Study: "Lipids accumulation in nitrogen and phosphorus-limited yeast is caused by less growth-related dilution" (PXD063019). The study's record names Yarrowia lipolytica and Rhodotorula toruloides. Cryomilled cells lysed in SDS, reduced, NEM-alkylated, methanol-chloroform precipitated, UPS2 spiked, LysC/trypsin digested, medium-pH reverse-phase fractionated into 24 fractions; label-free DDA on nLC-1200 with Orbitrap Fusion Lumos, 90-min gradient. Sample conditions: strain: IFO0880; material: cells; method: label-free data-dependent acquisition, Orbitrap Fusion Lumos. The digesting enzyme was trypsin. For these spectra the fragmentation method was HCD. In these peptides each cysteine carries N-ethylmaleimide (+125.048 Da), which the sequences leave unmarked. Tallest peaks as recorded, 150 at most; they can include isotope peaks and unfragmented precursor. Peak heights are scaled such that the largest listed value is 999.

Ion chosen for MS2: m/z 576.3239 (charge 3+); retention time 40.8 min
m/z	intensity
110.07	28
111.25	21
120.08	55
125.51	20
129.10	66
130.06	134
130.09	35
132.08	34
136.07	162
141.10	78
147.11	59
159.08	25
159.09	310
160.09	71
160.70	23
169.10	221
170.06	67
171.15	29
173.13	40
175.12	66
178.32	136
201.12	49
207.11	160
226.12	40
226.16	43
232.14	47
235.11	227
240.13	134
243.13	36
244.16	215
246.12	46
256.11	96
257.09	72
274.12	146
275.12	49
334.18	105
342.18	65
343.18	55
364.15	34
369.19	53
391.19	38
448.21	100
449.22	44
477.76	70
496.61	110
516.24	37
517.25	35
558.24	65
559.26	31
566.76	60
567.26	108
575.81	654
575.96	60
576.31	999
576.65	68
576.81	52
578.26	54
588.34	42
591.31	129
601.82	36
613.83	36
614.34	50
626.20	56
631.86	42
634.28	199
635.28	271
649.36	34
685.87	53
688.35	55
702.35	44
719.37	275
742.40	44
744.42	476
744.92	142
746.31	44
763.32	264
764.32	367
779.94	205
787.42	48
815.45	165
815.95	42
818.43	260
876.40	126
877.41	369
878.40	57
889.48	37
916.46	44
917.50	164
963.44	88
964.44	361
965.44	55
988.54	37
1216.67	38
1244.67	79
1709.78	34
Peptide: PAAPQSVRPPTGPGGIPK (confidence 0.90)
Modifications: none
Elemental formula: C77H127N23O22
Calculated monoisotopic mass: 1725.9526 Da
Precursor mass error: -1.6 ppm
Cleavages seen: 8 of 17
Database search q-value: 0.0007
Neutral mass: 1725.950 Da
Peptide ends: one end was not made by the enzyme
Peak annotations:
y_1-H2O: 129.10
y_1-NH3: 130.09
a_2: 141.10
y_1: 147.11
b_2: 169.10
y_2-H2O: 226.16
b_3: 240.13
y_2: 244.16
b_5-NH3: 448.21
b_5-NH3 13C: 449.22
y_15(3+): 496.61
y_12(2+): 588.34
y_13(2+): 631.86
b_15(2+): 685.87
b_16(2+): 742.40
y_15(2+): 744.42
y_15(2+) 13C: 744.92
y_16(2+): 779.94
y_17(2+): 815.45
y_17(2+) 13C: 815.95